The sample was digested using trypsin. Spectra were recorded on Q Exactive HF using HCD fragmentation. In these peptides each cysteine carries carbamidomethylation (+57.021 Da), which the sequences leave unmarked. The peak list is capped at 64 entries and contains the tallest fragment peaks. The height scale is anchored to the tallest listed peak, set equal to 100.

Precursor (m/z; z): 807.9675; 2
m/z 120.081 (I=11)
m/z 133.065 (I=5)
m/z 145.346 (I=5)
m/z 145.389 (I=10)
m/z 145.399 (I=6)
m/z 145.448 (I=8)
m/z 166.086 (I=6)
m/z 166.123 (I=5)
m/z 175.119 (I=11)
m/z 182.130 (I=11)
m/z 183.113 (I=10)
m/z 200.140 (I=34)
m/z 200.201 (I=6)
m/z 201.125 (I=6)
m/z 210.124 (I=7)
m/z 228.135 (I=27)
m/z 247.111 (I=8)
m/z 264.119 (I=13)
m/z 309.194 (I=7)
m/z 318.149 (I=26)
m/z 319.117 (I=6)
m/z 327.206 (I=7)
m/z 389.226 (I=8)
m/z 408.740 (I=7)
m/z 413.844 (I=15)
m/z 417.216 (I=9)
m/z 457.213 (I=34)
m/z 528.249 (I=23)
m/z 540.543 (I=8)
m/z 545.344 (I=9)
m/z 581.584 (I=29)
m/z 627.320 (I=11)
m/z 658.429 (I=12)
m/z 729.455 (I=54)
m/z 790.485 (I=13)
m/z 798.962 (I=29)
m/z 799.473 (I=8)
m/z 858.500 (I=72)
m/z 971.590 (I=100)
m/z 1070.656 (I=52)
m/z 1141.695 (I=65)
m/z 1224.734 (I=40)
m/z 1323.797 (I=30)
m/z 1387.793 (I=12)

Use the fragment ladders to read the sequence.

Precursor m/z = 807.9675, charge = 2+, neutral mass = 1613.920 Da.

y ions: C-terminus first, starting mass water plus a proton (19.018):
y1 175.119: +156.101 = R
y 545.344: +370.225 = an unassigned stretch
y 658.429: +113.085 = L/I
y 729.455: +71.026 = A
y 858.500: +129.045 = E
y 971.590: +113.090 = L/I
y 1070.656: +99.066 = V
y 1141.695: +71.039 = A
y 1387.793: +246.098 = a gap that could be M(+15.99) + V
The whole peptide (MH+) lies 227.13 above the last y ion, matching a gap that could be A + R, or L/I + N, or Q + V

b series, N-terminal residue first, counted from a proton (1.007):
b2 228.135: +227.128 = a gap that could be A + R, or L/I + N, or Q + V
b3 327.206: +99.071 = V

The complement of y 1141.695 lies 147.03 from b 327.206: M(+15.99)

These steps get as far as [227.128]VM(+15.99)AVLEAL[370.225]R, leaving the gaps open. Each L may be isoleucine.

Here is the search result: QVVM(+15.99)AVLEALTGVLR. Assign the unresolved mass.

227.128: QV, 227.127 by calculation
370.225: TGVL, 370.222 by calculation
Calculated mass 1613.917 Da; observed 1613.920 Da.

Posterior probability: 99%
Peaks accounted for: 175.119 is y1, 200.140 is a2, 210.124 is b2-H2O, 228.135 is b2, 247.111 is VM(+15.99) internal, 309.194 is b3-H2O, 318.149 is VM(+15.99)A internal, 327.206 is b3, 417.216 is VVM(+15.99)A internal, 457.213 is b4-NH3, 528.249 is b5-NH3, 545.344 is y5, 627.320 is b6-NH3, 658.429 is y6, 729.455 is y7, 798.962 is precursor-H2O^2+, 858.500 is y8, 971.590 is y9, 1070.656 is y10, 1141.695 is y11, 1224.734 is y12-CH4SO, 1323.797 is y13-CH4SO, 1387.793 is y13